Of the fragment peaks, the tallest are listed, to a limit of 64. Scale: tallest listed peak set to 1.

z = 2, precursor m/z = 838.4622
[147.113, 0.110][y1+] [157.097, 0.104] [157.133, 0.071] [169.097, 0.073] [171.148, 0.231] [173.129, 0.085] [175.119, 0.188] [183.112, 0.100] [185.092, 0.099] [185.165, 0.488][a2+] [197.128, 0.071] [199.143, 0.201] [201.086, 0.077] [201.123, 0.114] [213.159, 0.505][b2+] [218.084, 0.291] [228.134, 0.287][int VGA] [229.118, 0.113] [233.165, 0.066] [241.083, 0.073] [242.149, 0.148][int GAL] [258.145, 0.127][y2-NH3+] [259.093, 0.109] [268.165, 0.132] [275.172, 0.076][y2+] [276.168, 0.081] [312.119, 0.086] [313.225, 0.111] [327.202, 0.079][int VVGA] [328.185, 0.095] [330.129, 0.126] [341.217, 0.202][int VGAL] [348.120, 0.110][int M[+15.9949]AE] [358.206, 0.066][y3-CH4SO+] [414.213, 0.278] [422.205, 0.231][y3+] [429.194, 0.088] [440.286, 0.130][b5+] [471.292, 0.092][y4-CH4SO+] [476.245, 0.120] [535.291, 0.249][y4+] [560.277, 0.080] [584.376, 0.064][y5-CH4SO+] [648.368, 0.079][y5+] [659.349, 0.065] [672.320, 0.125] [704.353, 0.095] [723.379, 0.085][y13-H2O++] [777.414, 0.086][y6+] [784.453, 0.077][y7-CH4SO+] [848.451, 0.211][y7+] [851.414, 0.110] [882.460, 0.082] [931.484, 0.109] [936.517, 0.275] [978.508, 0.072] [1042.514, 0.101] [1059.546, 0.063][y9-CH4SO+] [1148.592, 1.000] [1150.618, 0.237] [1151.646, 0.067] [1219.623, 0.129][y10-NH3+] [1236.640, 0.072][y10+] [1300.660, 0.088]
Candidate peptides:
- IVVGALQM[+15.9949]AEILM[+15.9949]QK - secure
Modifications: oxidation on M8 and oxidation on M13
Molecular formula: C73H130N18O22S2
Theoretical neutral mass: 1674.9049 Da
Intensity explained: 40%
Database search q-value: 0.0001
Neutral mass: 1674.910 Da
Stretches of unproven order: I1-V2, V3-A5, L6-M8

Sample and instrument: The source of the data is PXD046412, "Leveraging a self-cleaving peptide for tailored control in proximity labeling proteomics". Species sampled: Homo sapiens. The sample: material: cells; extract: streptavidin pull-down of biotinylated proteins. The sample was digested using trypsin. The data come from Q Exactive HF. Peaks come from MaxQuant's processed lists, in which most multiply charged fragments are given as 1+.